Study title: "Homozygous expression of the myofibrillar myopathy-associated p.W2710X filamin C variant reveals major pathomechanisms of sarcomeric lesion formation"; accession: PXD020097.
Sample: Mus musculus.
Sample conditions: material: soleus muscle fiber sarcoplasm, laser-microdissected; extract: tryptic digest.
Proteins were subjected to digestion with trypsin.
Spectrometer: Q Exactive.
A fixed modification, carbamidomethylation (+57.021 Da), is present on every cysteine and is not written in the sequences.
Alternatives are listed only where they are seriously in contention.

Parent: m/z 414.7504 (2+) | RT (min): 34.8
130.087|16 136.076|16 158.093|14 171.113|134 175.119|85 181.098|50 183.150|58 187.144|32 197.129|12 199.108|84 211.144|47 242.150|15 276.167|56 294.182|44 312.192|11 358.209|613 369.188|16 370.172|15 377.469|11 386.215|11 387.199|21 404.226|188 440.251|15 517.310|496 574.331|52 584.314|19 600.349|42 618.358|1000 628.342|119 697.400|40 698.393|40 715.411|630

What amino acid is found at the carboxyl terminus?
Residue: arginine (R).

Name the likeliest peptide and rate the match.
IPTLQTR
Probability correct: 0.99

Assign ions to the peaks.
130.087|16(unassigned) 136.076|16(unassigned) 158.093|14(y(1)-NH3) 171.113|134(internal PT-CO) 175.119|85(y(1)) 181.098|50(internal PT-H2O) 183.150|58(a(2)) 187.144|32(unassigned) 197.129|12(unassigned) 199.108|84(internal PT) 211.144|47(b(2)) 242.150|15(internal LQ) 276.167|56(y(2)) 294.182|44(b(3)-H2O) 312.192|11(b(3)) 358.209|613(y(6) 2+) 369.188|16(unassigned) 370.172|15(unassigned) 377.469|11(unassigned) 386.215|11(y(3)-H2O) 387.199|21(y(3)-NH3) 404.226|188(y(3)) 440.251|15(internal PTLQ) 517.310|496(y(4)) 574.331|52(unassigned) 584.314|19(unassigned) 600.349|42(y(5)-H2O) 618.358|1000(y(5)) 628.342|119(unassigned) 697.400|40(y(6)-H2O) 698.393|40(unassigned) 715.411|630(y(6))

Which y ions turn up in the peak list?
y1, y2, y3, y4, y5 and y6.

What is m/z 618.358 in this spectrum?
The signal at m/z 618.358 is annotated y(5): the last 5 residues (TLQTR), charge 1+.

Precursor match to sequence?
By calculation the m/z is 414.7505, which means an error of -0.3 ppm.

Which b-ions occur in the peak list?
b2 and b3.